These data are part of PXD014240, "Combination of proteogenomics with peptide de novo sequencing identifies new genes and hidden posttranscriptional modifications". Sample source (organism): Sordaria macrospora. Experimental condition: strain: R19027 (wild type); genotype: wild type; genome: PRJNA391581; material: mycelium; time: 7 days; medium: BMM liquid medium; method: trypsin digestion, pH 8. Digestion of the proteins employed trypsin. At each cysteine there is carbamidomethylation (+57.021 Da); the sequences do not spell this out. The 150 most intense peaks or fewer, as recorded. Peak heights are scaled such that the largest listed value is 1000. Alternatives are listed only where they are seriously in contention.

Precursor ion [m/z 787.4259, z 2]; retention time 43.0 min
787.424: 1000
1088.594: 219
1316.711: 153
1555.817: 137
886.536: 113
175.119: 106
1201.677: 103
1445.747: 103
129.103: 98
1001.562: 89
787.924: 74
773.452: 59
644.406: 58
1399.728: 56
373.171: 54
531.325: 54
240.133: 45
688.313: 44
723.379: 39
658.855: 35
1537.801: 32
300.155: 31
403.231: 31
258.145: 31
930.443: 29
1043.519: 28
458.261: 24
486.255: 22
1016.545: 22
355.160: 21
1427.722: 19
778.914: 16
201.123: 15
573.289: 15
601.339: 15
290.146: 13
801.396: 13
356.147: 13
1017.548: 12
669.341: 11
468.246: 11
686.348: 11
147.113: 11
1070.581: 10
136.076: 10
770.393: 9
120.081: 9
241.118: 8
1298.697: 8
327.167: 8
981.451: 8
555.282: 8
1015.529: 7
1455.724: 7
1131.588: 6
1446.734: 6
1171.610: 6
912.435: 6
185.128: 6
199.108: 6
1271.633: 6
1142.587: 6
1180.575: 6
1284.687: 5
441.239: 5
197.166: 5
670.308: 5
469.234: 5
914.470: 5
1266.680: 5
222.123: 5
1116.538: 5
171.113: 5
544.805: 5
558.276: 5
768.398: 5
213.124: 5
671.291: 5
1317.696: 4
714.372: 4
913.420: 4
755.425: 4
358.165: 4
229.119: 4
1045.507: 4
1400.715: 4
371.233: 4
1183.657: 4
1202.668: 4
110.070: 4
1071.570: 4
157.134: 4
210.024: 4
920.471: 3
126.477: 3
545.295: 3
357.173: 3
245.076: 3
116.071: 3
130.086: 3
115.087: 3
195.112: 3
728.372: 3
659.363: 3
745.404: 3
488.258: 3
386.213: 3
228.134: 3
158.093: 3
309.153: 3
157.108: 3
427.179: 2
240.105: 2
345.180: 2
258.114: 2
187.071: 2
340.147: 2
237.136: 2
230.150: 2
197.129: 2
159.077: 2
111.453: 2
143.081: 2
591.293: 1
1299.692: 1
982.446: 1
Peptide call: KEDLSDLEIKLDR
Estimated probability: 0.99
Modified residues: none | Molecular formula: C67H116N18O25 | Calculated monoisotopic mass: 1572.8359 Da | Mass error: +0.9 ppm | Explained intensity: 83% | Protein match: Dipeptidyl peptidase 3 (SMACR_04358, A0A8S9A2N1) | Protein positions: 661-673 | Organism: Sordaria macrospora | Neutral mass: 1572.837 Da
Labelled peaks: {"157.108": "y1-H2O", "158.093": "y1-NH3", "175.119": "y1", "201.123": "int(LS)", "229.119": "int(DL)", "230.150": "a2", "240.133": "b2-H2O", "241.118": "b2-NH3", "245.076": "int(ED)", "258.145": "b2", "290.146": "y2", "345.180": "a3", "355.160": "b3-H2O", "356.147": "b3-NH3", "373.171": "b3", "403.231": "y3", "458.261": "a4", "468.246": "b4-H2O", "469.234": "b4-NH3", "486.255": "b4", "531.325": "y4", "544.805": "y9^2+", "545.295": "a5", "555.282": "b5-H2O", "573.289": "b5", "601.339": "y10^2+", "644.406": "y5", "658.855": "y11^2+", "659.363": "y11^2+ iso1", "670.308": "b6-H2O", "671.291": "b6-NH3", "688.313": "b6", "714.372": "y12-H2O^2+", "723.379": "y12^2+", "773.452": "y6", "778.914": "precursor-NH3^2+", "787.424": "precursor^2+", "787.924": "precursor^2+ iso1", "801.396": "b7", "886.536": "y7", "912.435": "b8-H2O", "913.420": "b8-NH3", "930.443": "b8", "1001.562": "y8", "1015.529": "a9", "1043.519": "b9", "1070.581": "y9-H2O", "1071.570": "y9-NH3", "1088.594": "y9", "1171.610": "b10", "1183.657": "y10-H2O", "1201.677": "y10", "1266.680": "b11-H2O", "1284.687": "b11", "1298.697": "y11-H2O", "1299.692": "y11-H2O iso1", "1316.711": "y11", "1399.728": "b12", "1427.722": "y12-H2O", "1445.747": "y12"}